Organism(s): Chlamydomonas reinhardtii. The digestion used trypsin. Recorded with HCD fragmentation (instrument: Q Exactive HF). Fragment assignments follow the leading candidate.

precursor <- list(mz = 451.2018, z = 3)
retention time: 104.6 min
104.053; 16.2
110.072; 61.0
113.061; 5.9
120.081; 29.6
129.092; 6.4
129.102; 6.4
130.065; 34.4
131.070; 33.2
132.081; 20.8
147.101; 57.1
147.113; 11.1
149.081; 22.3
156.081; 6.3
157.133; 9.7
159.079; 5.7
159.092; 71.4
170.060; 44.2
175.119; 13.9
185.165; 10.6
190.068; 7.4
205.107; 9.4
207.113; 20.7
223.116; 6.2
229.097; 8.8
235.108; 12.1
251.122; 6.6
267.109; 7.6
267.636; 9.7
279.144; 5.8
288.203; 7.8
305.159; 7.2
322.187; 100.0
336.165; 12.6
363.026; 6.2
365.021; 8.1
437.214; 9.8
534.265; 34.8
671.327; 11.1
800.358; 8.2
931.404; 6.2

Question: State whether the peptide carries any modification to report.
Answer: No modification to report.

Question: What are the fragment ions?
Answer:
mz,ion
104.053,Imm-M
110.072,Imm-H
120.081,Imm-F
159.092,Imm-W
175.119,y1
207.113,internal SF-28
235.108,internal SF
267.109,internal EH
267.636,y4^2+
305.159,y2-17
322.187,y2
336.165,y5^2+
437.214,y3
534.265,y4
671.327,y5
800.358,y6
931.404,y7

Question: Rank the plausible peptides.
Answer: WSFMEHPDFR
Certainty: 0.99

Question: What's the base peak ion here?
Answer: The ion observed at m/z 322.187 is y2. It represents the last 2 residues (FR), charge 1+.